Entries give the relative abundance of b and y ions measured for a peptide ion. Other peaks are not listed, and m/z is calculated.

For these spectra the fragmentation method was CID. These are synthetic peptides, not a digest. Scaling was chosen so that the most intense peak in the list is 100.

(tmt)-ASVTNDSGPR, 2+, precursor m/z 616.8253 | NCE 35
272.17 1 y2
301.21 4 b1
388.24 3 b2
416.23 100 y4
487.31 5 b3
588.36 5 b4
645.30 1 y6
702.40 4 b5
746.34 5 y7
817.43 95 b6
845.41 3 y8
904.46 6 b7
932.44 9 y9
961.48 6 b8
1058.53 2 b9

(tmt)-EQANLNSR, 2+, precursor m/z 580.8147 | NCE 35
175.12 5 y1
245.14 25 y4 2+
262.15 16 y2
337.68 7 y6 2+
359.21 81 b1
376.19 27 y3
401.71 2 y7 2+
487.27 55 b2
489.28 5 y4
558.31 96 b3
603.32 19 y5
672.35 100 b4
674.36 36 y6
785.44 93 b5
802.42 99 y7
899.48 60 b6
986.51 61 b7

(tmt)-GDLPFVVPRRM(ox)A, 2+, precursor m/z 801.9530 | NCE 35
287.19 2 b1
393.19 13 y3
402.22 48 b2
515.30 10 b3
544.81 5 y9 2+
549.29 1 y4
601.35 100 y10 2+
605.86 5 b9 2+
612.36 4 b4
646.35 9 y5
658.86 5 y11 2+
683.91 13 b10 2+
745.41 7 y6
757.43 60 b11 2+
759.42 6 b5
844.48 2 y7
858.49 4 b6
957.56 7 b7
1088.60 6 y9
1201.69 21 y10
1210.71 4 b9

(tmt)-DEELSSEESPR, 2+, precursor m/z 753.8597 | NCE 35
272.17 3 y2
345.20 10 b1
352.66 2 y6 2+
359.20 8 y3
452.72 3 y8 2+
474.24 12 b2
488.25 10 y4
517.24 3 y9 2+
581.76 6 y10 2+
603.28 98 b3
617.29 5 y5
704.32 100 y6
716.37 18 b4
791.35 7 y7
803.40 7 b5
890.43 4 b6
904.44 15 y8
1019.47 12 b7
1033.48 12 y9
1148.52 14 b8
1162.52 7 y10
1235.55 7 b9
1332.60 4 b10

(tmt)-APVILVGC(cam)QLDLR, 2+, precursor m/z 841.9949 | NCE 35
288.20 35 y2
301.21 26 b1
398.26 3 b2
403.23 2 y3
497.33 14 b3
610.41 27 b4
644.37 3 y5
691.89 2 y12 2+
723.50 32 b5
804.40 6 y6
822.57 26 b6
861.42 33 y7
879.59 7 b7
960.49 28 y8
1039.62 4 b8
1073.58 29 y9
1167.68 4 b9
1186.66 14 y10
1280.76 4 b10
1285.73 3 y11
1382.78 100 y12
1395.79 57 b11
1508.87 4 b12

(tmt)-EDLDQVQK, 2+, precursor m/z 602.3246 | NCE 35
251.65 1 y4 2+
275.17 9 y2
359.21 7 b1
365.71 1 y6 2+
374.24 8 y3
423.22 3 y7 2+
474.24 62 b2
502.30 37 y4
587.32 27 b3
617.33 6 y5
702.35 100 b4
730.41 43 y6
830.41 79 b5
845.44 5 y7
929.48 74 b6
1057.54 34 b7

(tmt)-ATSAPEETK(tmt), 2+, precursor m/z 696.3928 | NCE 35
301.21 11 b1
376.28 11 y1
402.26 12 b2
416.73 2 y5 2+
477.32 30 y2
489.29 29 b3
495.77 3 y7 2+
560.32 59 b4
606.37 21 y3
657.38 5 b5
735.41 4 y4
786.42 18 b6
832.46 100 y5
903.50 14 y6
915.46 21 b7
990.53 21 y7
1016.51 5 b8
1091.58 21 y8